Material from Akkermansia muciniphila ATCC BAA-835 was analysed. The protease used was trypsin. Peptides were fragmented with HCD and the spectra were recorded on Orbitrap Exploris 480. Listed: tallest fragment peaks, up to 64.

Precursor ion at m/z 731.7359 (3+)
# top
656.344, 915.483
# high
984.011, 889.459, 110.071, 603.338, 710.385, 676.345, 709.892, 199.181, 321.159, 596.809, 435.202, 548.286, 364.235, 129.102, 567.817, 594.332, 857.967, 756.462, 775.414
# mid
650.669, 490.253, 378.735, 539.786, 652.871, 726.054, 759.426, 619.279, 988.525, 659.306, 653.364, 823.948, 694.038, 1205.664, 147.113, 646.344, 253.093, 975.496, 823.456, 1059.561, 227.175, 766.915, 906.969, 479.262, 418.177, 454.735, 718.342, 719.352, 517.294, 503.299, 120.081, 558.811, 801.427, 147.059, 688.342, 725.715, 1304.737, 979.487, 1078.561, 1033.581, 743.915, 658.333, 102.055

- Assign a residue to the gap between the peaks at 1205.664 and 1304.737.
  The two peaks differ by 99.073; this matches valine (V), residue mass 99.068.

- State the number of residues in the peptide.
  19 residues.

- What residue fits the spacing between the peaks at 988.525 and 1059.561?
  Observed 71.036, residue mass 71.037, matched to alanine (A).

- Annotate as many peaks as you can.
  147.113: y1 +K, 321.159: y2 +C(+71.04), 435.202: y3 +N, 548.286: y4 +L, 676.345: y5 +Q, 775.414: y6 +V, 889.459: y7 +N, 988.525: y8 +V, 1059.561: y9 +A, 743.915: y13++, 801.427: y14++ +D, 857.967: y15++ +L, 915.483: y16++ +D, 984.011: y17++ +H, 656.344: y17+++, 694.038: y18+++ +L, 227.175: b2 +LL, 364.235: b3 +H, 479.262: b4 +D, 1033.581: b9, 517.294: b9++, 567.817: b10++ +T, 1205.664: b11 +A, 603.338: b11++, 1304.737: b12 +V, 652.871: b12++, 709.892: b13++ +N, 759.426: b14++ +V, 823.456: b15++ +Q, 129.102: y1-H2O, 418.177: y3-NH3, 906.969: y16-NH3++, 975.496: y17-NH3++, 558.811: b10-H2O++, 594.332: b11-H2O++, 199.181: a2, 726.054: precursor-NH3+++, 253.093: HD internal, 110.071: imm. H

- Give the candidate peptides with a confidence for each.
  LLHDLDRGLTAVNVQLNC(+71.04)K
Confidence in the match: highly likely, 90%